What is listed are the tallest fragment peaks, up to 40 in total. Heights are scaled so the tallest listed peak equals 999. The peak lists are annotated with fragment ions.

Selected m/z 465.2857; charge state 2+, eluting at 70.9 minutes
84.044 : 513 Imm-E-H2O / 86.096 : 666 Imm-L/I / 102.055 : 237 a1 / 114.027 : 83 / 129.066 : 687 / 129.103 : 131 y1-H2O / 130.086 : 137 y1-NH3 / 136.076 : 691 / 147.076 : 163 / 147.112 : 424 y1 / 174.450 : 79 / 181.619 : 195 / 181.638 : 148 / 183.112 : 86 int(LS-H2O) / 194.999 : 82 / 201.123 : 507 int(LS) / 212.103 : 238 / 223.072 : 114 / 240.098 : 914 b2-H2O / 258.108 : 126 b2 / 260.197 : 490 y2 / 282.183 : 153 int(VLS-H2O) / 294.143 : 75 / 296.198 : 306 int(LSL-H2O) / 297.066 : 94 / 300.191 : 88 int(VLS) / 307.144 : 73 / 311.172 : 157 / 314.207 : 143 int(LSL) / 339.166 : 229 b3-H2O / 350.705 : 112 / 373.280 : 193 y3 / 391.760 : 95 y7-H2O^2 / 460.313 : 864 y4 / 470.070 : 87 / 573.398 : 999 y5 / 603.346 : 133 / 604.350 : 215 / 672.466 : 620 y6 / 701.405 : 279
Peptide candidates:
1. EQVLSLLK	almost certain
Monoisotopic mass: 928.5593 Da
Explained intensity: 68%
Backbone bonds with an ion: 6 of 7
From protein: UBP1-associated protein 2A (UBA2A, Q9LES2)
Protein's organism: Arabidopsis thaliana
Precursor neutral mass: 928.557 Da

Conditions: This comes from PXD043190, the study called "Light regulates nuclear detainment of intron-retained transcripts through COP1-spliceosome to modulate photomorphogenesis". The material is from Arabidopsis thaliana. Conditions of this sample: genotype: DCS2 overexpression (YFP tag); treatment: immunoprecipitation bait DCS2 (YFP tag). The enzyme used for digestion was trypsin. MS/MS on Orbitrap Fusion, fragmentation by HCD.